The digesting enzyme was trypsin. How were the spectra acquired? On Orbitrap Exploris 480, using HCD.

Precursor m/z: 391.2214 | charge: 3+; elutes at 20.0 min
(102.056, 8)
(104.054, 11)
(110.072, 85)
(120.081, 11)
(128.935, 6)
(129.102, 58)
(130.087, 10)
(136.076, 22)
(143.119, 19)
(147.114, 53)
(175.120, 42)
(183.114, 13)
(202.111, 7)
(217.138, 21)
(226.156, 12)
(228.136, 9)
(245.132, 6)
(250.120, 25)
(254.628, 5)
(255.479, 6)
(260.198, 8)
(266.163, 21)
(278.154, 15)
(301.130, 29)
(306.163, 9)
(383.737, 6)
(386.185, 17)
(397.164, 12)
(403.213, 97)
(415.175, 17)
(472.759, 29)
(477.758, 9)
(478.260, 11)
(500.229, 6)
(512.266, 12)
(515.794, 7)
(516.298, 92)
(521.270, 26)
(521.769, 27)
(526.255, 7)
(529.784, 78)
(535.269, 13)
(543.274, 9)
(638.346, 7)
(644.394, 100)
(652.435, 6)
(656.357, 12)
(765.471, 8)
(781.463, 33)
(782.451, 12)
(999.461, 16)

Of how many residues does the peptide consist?
Peptide length = 9 residues.

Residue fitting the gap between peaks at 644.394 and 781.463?
Observed difference: 137.069. Matching residue: histidine (H). Residue mass: 137.059.

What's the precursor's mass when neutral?
Neutral mass = 3 × (m/z − 1.00728) = 1170.642 Da.

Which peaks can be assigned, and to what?
175.120 y1 +R, 306.163 y2 +M, 403.213 y3 +P, 202.111 y3++, 516.298 y4 +L, 644.394 y5 +K, 781.463 y6 +H, 472.759 y7++ +Y, 529.784 y8++ +N, 228.136 b2 +IN, 656.357 b5 +YHK, 386.185 y3-NH3, 521.270 y8-NH3++, 638.346 b5-H2O, 266.163 int(HK), 301.130 int(YH), 415.175 int(NYH), 543.274 int(NYHK), 104.054 immonium M, 110.072 immonium H, 136.076 immonium Y, 521.769 y8-NH3++ M+1

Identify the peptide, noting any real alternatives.
1. INYHKLPMR, probability 0.99

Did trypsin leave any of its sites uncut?
1 missed: after K5.

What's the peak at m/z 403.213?
What appears at m/z 403.213 is y3, namely the last 3 residues (PMR), charge 1+.